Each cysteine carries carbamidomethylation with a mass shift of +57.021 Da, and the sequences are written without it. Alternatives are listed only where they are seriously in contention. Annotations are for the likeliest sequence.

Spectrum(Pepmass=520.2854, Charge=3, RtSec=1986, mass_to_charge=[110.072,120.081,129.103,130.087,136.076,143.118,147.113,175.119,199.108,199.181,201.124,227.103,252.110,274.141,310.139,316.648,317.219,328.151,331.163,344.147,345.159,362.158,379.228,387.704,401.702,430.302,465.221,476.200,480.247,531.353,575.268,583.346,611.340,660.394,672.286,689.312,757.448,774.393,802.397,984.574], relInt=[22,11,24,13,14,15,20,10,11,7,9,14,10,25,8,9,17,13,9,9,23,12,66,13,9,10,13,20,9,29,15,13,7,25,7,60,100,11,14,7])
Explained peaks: y1 = 147.113, y3 = 317.219, y4 = 430.302, y5 = 531.353, y6 = 660.394, y7 = 757.448, y7^2+ = 379.228, y10 = 984.574, b3 = 362.158, b4 = 476.200, b5 = 575.268, b6^2+ = 316.648, b7 = 689.312, b7^2+ = 345.159, b8 = 802.397, b8^2+ = 401.702, y1-H2O = 129.103, y1-NH3 = 130.087, b3-H2O = 344.147, b7-NH3 = 672.286, PE-CO internal = 199.108, PE internal = 227.103, HN internal = 252.110, PET-H2O internal = 310.139, PET internal = 328.151, PETLGL internal = 611.340, Imm-H = 110.072
Sequence: SHHNVGGLPETLGLK (confident)
Molecular formula: C68H111N21O21 | Calculated monoisotopic mass: 1557.8263 Da | Bond coverage: 11 of 14 | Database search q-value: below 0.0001 | Order not fixed by the main ion series: S1-H3, G13-L14

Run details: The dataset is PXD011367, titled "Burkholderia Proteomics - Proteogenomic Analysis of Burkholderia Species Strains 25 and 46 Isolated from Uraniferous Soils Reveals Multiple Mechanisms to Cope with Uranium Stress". organism=Burkholderia sp. H5.7(2011). Sample conditions: strain: SRS-46; genome: SAMN08567954; material: cells; treatment: untreated (no uranium); dose: 0 µM uranium; time: 1 day; medium: 4 M medium with 0.04% yeast extract. Proteins were proteolysed with trypsin. Measurements were performed with Q Exactive as the instrument.